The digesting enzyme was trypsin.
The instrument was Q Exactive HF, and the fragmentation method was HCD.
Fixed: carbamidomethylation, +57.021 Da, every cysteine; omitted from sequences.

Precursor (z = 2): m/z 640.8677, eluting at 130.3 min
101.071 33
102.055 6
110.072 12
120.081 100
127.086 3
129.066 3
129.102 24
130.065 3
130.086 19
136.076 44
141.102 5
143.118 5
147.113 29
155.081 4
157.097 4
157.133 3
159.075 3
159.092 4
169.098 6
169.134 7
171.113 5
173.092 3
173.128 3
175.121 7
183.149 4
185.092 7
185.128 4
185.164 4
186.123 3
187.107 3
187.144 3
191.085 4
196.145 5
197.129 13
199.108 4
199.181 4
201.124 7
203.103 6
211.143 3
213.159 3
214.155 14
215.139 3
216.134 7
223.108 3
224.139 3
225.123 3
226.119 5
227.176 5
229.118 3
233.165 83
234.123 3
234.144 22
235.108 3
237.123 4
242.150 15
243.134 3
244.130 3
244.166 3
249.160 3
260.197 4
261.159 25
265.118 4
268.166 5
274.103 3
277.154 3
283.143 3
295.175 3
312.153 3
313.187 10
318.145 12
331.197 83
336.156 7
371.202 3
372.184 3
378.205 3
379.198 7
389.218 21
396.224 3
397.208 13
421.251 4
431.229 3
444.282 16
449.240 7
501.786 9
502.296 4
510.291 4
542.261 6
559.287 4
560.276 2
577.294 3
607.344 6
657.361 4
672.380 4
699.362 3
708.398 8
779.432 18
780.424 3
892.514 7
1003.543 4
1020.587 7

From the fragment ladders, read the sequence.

Precursor (2+) at m/z 640.8677: neutral mass 1279.721 Da.

Series: y; read from: C-terminus; start: water plus a proton (19.018):
y1 147.113: +128.095 = K
y2 234.144: +87.031 = S
y3 331.197: +97.053 = P
y4 444.282: +113.085 = L/I
y5 607.344: +163.062 = Y
y6 708.398: +101.054 = T
y7 779.432: +71.034 = A
y8 892.514: +113.082 = L/I
Subtracting the last y ion from MH+: 388.21 = a gap (residues unknown)

b series from the N-terminal end, starting value H+ (1.007):
b2 261.159: +260.152 = possibly F + L/I (order not shown)
b3 389.218: +128.059 = Q

Result: (260.152 Da)QLATYLPSK, incomplete where a mass is shown. L stands for leucine or isoleucine, which have the same mass.

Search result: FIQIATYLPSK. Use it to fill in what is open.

FI accounts for the 260.152 gap (calc. 260.152).
The whole peptide comes to 1279.718 Da, against 1279.721 measured.

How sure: 0.99
Annotation:
  120.081 imm F
  331.197 y(3)
  233.165 a(2)
  136.076 imm Y
  101.071 imm Q
  147.113 y(1)
  261.159 b(2)
  129.102 y(1)-H2O
  234.144 y(2)
  389.218 b(3)
  130.086 y(1)-NH3
  779.432 y(7)
  444.282 y(4)
  242.150 IQ internal
  214.155 IQ-CO internal
  318.145 ATY-H2O internal
  313.187 y(3)-H2O
  501.786 y(9)-H2O++
  708.398 y(6)
  892.514 y(8)
  336.156 ATY internal
  216.134 y(2)-H2O
  449.240 IATY internal
  185.092 PS internal
  607.344 y(5)
  157.097 PS-CO internal
  185.128 IA internal
  183.149 LP-CO internal
  265.118 TY internal
  1003.543 y(9)-NH3
  237.123 TY-CO internal
  155.081 AT-H2O internal
  657.361 b(6)-NH3
  157.133 IA-CO internal
  211.143 LP internal
  173.092 AT internal
  249.160 YL-CO internal
  378.205 TYL internal
  277.154 YL internal